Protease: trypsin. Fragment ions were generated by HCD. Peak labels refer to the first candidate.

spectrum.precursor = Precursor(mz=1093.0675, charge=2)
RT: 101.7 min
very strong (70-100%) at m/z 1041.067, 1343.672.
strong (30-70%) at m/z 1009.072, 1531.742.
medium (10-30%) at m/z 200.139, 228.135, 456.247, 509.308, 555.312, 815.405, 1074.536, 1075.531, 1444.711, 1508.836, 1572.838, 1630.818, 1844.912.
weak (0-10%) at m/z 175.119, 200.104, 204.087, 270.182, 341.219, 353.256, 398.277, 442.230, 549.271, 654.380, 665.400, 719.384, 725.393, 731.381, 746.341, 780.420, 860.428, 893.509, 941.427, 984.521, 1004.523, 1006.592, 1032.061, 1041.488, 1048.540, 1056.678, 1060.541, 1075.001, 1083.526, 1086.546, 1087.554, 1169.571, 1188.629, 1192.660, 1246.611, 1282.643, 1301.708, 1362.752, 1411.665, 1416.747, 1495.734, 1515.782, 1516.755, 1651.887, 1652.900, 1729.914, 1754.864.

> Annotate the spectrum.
{"175.12": "y1 +R", "731.38": "y7", "860.43": "y8 +E", "1060.54": "y10 +TV", "1246.61": "y11 +W", "1343.67": "y12 +P", "1444.71": "y13 +T", "1531.74": "y14 +S", "1630.82": "y15 +V", "1729.91": "y16 +V", "1844.91": "y17 +D", "228.14": "b2 +NI", "341.22": "b3 +I", "456.25": "b4 +D", "555.31": "b5 +V", "654.38": "b6 +V", "200.14": "a2"}

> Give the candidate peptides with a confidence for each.
NIIDVVSTPWTVESGGNQLR [99%]

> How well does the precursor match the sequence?
m/z (calc) = 1093.0660; error = +1.3 ppm.

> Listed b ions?
b2, b3, b4, b5 and b6.